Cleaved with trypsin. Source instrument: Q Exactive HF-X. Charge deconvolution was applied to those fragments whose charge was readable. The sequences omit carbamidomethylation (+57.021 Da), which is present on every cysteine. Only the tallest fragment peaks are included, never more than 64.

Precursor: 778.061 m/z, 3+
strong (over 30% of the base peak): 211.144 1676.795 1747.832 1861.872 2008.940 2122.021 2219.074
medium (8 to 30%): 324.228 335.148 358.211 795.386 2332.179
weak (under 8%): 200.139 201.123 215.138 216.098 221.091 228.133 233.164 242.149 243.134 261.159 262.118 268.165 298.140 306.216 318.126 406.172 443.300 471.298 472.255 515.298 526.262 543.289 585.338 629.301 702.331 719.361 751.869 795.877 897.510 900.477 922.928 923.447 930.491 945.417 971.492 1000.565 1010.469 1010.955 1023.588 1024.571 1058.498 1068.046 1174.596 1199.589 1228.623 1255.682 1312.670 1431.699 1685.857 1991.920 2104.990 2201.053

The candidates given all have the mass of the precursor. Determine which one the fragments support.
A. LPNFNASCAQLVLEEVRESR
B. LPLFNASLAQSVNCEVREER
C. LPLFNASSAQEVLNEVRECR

Best fit: C
Matching b and y ions: 5 for A, 11 for B and 16 for C.

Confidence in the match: near certain
Fragment matches: {"internal LN-CO": 200.14, "b2+": 211.14, "internal LN": 228.13, "internal LF-CO": 233.16, "internal LF": 261.16, "internal FN": 262.12, "b3-H2O+": 306.22, "y2-NH3+": 318.13, "b3+": 324.23, "y2+": 335.15, "internal PLF": 358.21, "a4+": 443.30, "b4+": 471.30, "internal PLFN": 472.26, "internal PLFNA": 543.29, "b5+": 585.34, "y5-NH3+": 702.33, "y5+": 719.36, "y12++": 751.87, "y13++": 795.39, "y16-NH3++": 922.93, "y7-NH3+": 945.42, "y8-NH3+": 1058.50, "y9+": 1174.60, "y11+": 1431.70, "y14+": 1676.80, "y15+": 1747.83, "y16+": 1861.87, "y17-NH3+": 1991.92, "y17+": 2008.94, "y18-NH3+": 2104.99, "y18+": 2122.02, "y19-H2O+": 2201.05, "y19+": 2219.07}